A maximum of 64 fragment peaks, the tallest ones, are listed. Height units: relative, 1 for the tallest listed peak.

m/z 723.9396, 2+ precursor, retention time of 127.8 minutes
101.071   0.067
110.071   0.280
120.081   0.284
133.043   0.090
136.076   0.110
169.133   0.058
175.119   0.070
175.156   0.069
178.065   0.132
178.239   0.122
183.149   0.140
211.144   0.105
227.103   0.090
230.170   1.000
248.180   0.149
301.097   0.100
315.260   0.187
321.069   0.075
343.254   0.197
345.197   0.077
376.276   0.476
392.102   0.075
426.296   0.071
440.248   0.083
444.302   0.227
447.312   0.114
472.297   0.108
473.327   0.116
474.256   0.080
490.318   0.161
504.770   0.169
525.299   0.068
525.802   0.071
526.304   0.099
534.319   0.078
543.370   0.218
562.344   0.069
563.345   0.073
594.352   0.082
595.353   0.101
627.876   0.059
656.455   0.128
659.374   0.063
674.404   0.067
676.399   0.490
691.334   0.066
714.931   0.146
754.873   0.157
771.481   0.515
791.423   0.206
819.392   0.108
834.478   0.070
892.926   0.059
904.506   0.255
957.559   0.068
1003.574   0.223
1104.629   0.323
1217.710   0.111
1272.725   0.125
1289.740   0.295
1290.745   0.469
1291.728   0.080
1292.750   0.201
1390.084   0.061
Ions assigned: y(1) +K(tmt) (376.28), y(2) +N (490.32), y(3) +W (676.40), y(4) +D (791.42), y(5) +L (904.51), y(6) +V (1003.57), y(7) +T (1104.63), b(1) +(tmt)-L (343.25), b(2) +T (444.30), b(3) +V (543.37), b(4) +L (656.46), b(5) +D (771.48), b(6) +W (957.56), y(3)-NH3 (659.37), a(1) (315.26), p-H2O++ (714.93), cleaved tag (230.17)
Rank 1: (tmt)-LTVLDWNK(tmt)
P(correct): 99%
Molecular formula: C62[13C]8H113N13[15N]2O17; Calculated monoisotopic mass: 1445.8648 Da; Error: -0.1 ppm; Bond coverage: 7 of 7; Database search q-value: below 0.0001; Protein's organism: Felis catus

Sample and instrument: organism=Felis catus. Conditions of this sample: material: kidney medulla. Protease: trypsin. MS used: Orbitrap Fusion Lumos.